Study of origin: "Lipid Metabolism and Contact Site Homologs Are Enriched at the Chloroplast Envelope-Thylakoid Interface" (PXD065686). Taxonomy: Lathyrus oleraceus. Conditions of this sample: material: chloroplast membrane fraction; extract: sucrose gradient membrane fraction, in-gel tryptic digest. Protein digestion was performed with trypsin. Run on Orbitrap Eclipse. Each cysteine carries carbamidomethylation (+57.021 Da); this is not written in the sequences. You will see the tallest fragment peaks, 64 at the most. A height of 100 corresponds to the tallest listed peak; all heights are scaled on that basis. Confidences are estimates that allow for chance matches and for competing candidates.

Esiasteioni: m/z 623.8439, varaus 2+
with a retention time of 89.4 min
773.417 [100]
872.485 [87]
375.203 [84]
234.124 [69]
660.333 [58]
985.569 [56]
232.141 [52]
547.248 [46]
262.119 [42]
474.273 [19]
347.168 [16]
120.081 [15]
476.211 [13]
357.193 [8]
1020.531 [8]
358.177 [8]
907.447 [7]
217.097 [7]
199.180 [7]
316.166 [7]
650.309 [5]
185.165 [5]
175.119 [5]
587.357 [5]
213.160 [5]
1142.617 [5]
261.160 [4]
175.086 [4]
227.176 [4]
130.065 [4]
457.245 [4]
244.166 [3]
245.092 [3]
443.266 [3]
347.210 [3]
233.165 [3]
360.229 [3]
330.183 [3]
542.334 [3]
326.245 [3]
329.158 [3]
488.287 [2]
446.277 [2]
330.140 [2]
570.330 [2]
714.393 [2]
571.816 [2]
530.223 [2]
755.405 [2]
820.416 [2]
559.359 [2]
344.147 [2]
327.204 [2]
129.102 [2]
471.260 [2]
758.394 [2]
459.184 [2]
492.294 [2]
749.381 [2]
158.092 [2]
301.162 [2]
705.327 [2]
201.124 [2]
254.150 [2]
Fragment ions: 175.119 y1+ +R | 232.141 y2+ +G | 347.168 y3+ +N(deam) | 476.211 y4+ +E | 547.248 y5+ +A | 660.333 y6+ +L | 773.417 y7+ +L | 872.485 y8+ +V | 985.569 y9+ +L | 262.119 b2+ +NF | 375.203 b3+ +L | 474.273 b4+ +V | 587.357 b5+ +L | 158.092 y1-NH3+ | 329.158 y3-H2O+ | 330.140 y3-NH3+ | 459.184 y4-NH3+ | 530.223 y5-NH3+ | 755.405 y7-H2O+ | 245.092 b2-NH3+ | 357.193 b3-H2O+ | 358.177 b3-NH3+ | 457.245 b4-NH3+ | 570.330 b5-NH3+ | 234.124 a2+ | 347.210 a3+ | 446.277 a4+ | 559.359 a5+ | 185.165 internal LV-CO | 199.180 internal LL-CO | 213.160 internal LV | 227.176 internal LL | 233.165 internal FL-CO | 261.160 internal FL | 326.245 internal LVL | 360.229 internal FLV | 120.081 Imm-F
Proposed peptide: NFLVLLAEN(deam)GR
Probability correct: 99%
Formula: C56H91N15O17; Intensity explained: 90%; Cleavages seen: 9 of 10; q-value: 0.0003; Protein match: ATP synthase subunit O, mitochondrial (KIW84_055786, A0A9D5AKD5); Position in protein: 134-144; Precursor neutral mass: 1245.673 Da; Order taken from the database: N1-F2